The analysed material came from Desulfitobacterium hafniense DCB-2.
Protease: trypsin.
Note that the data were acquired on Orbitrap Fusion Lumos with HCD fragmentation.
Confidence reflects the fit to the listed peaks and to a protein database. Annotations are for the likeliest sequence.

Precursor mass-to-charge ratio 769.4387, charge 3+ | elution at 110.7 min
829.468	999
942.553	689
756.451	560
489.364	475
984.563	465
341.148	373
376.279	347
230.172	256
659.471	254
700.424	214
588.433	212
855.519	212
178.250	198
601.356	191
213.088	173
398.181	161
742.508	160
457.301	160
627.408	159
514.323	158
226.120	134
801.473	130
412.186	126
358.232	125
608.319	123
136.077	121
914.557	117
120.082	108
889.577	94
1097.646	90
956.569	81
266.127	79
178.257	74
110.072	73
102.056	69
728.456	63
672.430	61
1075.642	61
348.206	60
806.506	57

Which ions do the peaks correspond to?
829.468	b6
942.553	b7
489.364	y2
341.148	internal-PQD
376.279	y1
230.172	cleaved tag
659.471	y4
700.424	b5
588.433	y3
601.356	b4
742.508	y5-CH4SO
457.301	b2
514.323	b3
226.120	internal-PQ
801.473	a6
412.186	internal-PQDA
358.232	b1
914.557	a7
120.082	imm. F
889.577	y6-CH4SO
102.056	imm. E
672.430	a5
1075.642	y8-CH4SO
806.506	y5

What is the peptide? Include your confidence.
[TMT6plex]-QVGSVEIPQDAFM[Oxidation]AVLK[TMT6plex] (99%)

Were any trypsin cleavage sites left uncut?
Missed cleavages: none.

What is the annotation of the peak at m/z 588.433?
The peak at m/z 588.433 belongs to y3, i.e. the last 3 residues (VLK), charge 1+.

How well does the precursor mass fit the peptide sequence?
Theoretical m/z = 769.4325, thus error = +8.0 ppm.

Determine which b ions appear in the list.
b1, b2, b3, b4, b5, b6 and b7.